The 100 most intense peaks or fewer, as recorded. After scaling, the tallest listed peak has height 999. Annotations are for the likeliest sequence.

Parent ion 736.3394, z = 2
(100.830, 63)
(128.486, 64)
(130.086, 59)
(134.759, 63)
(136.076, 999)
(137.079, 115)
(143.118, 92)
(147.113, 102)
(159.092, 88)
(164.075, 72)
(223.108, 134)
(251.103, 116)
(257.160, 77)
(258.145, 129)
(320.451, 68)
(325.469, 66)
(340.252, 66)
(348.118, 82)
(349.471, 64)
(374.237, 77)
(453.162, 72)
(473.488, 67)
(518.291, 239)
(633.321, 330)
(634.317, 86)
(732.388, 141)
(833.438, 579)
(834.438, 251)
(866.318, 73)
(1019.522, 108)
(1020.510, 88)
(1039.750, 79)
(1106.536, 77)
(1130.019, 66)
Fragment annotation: 136.076 = imm. Y; 833.438 = y8+; 633.321 = y6+; 834.438 = y8+ 13C; 518.291 = y5+; 732.388 = y7+; 223.108 = a2+; 258.145 = y2-NH3+; 251.103 = b2+; 137.079 = imm. Y 13C; 1019.522 = y9+; 147.113 = y1+; 159.092 = imm. W; 348.118 = b3-H2O+; 374.237 = y3+; 257.160 = y2-H2O+; 1106.536 = y10+; 453.162 = b4+; 130.086 = y1-NH3+
First choice: YSDSWTVDGSVQK
Probability correct: 99%
PTMs: none
Precursor error: +1.1 ppm
Source protein: Phage protein (CD630_09050, Q18A99)
Position in protein: 250-262
Species: Clostridioides difficile
Measured neutral mass: 1470.664 Da
Order taken from the database: Y1-S2, G9-S10, V11-Q12

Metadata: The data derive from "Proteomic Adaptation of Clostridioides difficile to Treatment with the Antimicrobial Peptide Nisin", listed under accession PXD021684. The biological source of the sample is Clostridioides difficile 630. Proteins were digested with trypsin. Fragmentation method: HCD.